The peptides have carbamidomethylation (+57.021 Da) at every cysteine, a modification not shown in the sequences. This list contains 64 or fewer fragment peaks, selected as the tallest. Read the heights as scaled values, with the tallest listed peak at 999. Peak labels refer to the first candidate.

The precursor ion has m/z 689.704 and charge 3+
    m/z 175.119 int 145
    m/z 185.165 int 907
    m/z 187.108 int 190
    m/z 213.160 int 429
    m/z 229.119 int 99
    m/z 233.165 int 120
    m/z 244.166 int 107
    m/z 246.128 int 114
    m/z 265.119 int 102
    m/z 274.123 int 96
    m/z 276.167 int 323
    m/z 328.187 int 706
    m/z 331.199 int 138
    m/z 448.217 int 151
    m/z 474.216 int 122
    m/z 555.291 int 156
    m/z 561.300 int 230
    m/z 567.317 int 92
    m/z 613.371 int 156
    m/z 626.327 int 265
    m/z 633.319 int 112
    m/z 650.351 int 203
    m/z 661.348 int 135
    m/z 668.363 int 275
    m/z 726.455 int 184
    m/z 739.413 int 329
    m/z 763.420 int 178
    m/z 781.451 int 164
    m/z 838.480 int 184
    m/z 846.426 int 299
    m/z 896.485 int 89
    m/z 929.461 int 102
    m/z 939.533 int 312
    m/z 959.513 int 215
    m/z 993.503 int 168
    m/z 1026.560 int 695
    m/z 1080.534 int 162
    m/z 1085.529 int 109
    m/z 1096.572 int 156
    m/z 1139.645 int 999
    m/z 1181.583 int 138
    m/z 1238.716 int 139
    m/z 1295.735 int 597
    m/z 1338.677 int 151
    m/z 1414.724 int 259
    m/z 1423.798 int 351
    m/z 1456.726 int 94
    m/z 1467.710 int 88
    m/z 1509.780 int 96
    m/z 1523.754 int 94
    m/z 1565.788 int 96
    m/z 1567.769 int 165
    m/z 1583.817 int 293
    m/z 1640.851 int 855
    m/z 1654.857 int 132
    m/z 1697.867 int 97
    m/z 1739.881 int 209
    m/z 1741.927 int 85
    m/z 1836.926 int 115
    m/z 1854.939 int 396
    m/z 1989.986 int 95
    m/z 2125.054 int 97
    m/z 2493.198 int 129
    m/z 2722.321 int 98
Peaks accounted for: 185.165 = a2, 213.160 = b2, 229.119 = internal-LD, 244.166 = y2, 328.187 = b3, 331.199 = y3, 555.291 = y5, 626.327 = y6, 739.413 = y7, 838.480 = y8, 939.533 = y9, 1026.560 = y10, 1139.645 = y11, 1238.716 = y12, 1295.735 = y13, 1423.798 = y15, 1583.817 = y16, 1640.851 = y17, 1836.926 = y19-H2O, 1854.939 = y19
Peptide call: VLDVGCGAGVLSTVLASHSPK
Confidence: 99%
Modifications: only the fixed ones; Formula: C89H151N25O29S; Calculated monoisotopic mass: 2066.0830 Da; Share of listed intensity explained: 55%; Bond coverage: 16 of 20; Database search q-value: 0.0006; Observed mass: 2066.090 Da

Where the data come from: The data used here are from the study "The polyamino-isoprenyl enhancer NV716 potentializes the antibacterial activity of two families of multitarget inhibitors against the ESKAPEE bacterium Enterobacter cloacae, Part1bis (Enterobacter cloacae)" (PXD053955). Origin (species): Enterobacter cloacae. Sample conditions: strain: ATCC 23355; material: cell lysate; extract: streptavidin enrichment of click-labelled proteins. Protease used: trypsin. MS/MS acquired on Q Exactive Plus. Fragment m/z values are singly charged equivalents where a charge could be assigned, and as recorded otherwise.